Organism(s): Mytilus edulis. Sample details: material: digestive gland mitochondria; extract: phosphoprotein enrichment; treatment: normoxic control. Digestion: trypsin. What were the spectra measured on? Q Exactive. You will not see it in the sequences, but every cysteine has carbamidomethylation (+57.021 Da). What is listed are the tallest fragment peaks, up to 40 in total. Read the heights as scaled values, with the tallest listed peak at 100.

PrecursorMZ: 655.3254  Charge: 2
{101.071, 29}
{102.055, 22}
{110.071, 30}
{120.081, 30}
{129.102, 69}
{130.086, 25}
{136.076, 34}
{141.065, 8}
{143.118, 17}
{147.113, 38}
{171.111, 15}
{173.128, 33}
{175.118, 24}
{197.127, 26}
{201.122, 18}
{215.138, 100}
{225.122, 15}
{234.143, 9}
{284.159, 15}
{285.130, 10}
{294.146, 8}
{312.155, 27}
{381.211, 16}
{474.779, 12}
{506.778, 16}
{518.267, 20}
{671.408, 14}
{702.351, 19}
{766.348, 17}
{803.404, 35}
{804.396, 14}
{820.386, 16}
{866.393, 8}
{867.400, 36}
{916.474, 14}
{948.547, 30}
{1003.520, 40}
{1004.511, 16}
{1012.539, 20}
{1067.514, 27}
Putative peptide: ELSLTTM[Oxidation]HFSK
Certainty: secure, 99%
Calculated mass: 1308.6384 Da; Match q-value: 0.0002; Precursor neutral mass: 1308.636 Da; Order not fixed by the main ion series: E1-L2, S3-L4, T6-M7
Peak assignments: 102.055 (a1) | 110.071 (imm H) | 120.081 (imm F) | 129.102 (y1-H2O) | 130.086 (y1-NH3) | 147.113 (y1) | 173.128 (internal-LS-CO) | 201.122 (internal-LS) | 215.138 (a2) | 225.122 (b2-H2O) | 234.143 (y2) | 312.155 (b3-H2O) | 381.211 (y3) | 518.267 (y4) | 702.351 (y6-CH4SO) | 766.348 (y6) | 803.404 (y7-CH4SO) | 867.400 (y7) | 1003.520 (y9-CH4SO) | 1067.514 (y9)